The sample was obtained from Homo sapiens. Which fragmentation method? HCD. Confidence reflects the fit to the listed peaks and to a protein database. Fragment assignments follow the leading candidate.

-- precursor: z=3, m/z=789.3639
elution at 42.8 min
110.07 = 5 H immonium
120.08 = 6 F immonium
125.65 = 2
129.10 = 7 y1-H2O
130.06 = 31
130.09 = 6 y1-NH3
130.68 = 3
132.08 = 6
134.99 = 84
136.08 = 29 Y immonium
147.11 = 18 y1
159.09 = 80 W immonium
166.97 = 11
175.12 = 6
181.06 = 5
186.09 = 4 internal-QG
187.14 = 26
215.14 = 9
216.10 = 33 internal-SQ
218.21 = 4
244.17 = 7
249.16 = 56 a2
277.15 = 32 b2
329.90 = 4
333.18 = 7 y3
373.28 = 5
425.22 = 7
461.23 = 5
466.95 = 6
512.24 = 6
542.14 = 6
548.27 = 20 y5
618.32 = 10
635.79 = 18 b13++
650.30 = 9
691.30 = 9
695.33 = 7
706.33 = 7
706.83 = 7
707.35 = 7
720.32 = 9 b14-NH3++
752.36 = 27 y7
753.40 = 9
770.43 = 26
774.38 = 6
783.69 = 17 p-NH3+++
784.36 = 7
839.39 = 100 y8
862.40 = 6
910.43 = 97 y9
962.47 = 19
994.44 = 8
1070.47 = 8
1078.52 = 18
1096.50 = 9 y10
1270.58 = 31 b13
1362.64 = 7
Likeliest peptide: IYLSEHGGGAGNNWASGFSQGEK, probability 0.99
Theoretical neutral mass: 2365.0723 Da | Mass error: -1.0 ppm | Bonds covered: 8 of 22 | Observed mass: 2365.070 Da | Order taken from the database: I1-Y2, L3-N13, G17-F18, S19-Q20, G21-E22